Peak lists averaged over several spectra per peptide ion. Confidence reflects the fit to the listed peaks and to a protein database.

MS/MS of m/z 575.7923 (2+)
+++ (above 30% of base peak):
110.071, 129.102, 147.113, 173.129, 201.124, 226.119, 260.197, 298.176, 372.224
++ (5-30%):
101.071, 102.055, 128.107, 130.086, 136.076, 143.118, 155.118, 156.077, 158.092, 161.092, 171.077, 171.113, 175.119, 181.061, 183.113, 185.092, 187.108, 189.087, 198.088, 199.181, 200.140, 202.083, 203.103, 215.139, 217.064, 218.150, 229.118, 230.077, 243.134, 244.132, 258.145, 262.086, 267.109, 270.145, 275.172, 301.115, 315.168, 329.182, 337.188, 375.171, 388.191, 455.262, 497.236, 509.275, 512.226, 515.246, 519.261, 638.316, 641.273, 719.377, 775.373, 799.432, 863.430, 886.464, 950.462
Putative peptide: VTSGSSLM(ox)PQK
Estimated probability: 99%
Mods: oxidation on M8
Theoretical neutral mass: 1149.5700 Da
Intensity explained: 44%
Order not shown by the fragments: V1-T2, G4-S5, S6-M8
What each peak is:
- imm. Q, 101.071
- y1-H2O, 129.102
- y1-NH3, 130.086
- y1, 147.113
- a2, 173.129
- b2-H2O, 183.113
- b2, 201.124
- y2-NH3, 258.145
- b3-H2O, 270.145
- y2, 275.172
- y3, 372.224
- y4-CH4SO, 455.262
- y6, 719.377
- y8-CH4SO, 799.432
- y8, 863.430
- y9-CH4SO, 886.464
- y9, 950.462

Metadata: This one is from Escherichia coli. Fragmentation method: HCD.